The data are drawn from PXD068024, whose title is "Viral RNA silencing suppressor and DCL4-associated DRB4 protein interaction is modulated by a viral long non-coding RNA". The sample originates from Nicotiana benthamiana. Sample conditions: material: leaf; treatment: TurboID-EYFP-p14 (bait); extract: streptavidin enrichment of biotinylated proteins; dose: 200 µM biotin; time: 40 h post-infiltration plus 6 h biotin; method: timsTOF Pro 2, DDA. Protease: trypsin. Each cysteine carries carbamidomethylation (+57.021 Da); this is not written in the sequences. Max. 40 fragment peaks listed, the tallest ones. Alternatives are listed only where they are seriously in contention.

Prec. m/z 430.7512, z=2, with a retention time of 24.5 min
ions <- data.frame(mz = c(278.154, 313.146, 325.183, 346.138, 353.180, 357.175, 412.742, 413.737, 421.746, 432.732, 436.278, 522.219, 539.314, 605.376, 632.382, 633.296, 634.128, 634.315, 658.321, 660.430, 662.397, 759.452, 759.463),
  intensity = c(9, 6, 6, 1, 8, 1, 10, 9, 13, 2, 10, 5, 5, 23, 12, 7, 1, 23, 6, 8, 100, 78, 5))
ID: TPGGLIFR
Confidence: 0.99
Modified residues: none; Monoisotopic mass: 859.4916 Da; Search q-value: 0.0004; Observed mass: 859.488 Da
Assignments:
  313.146 b4
  421.746 precursor-H2O++
  539.314 b6
  605.376 y5
  662.397 y6
  759.452 y7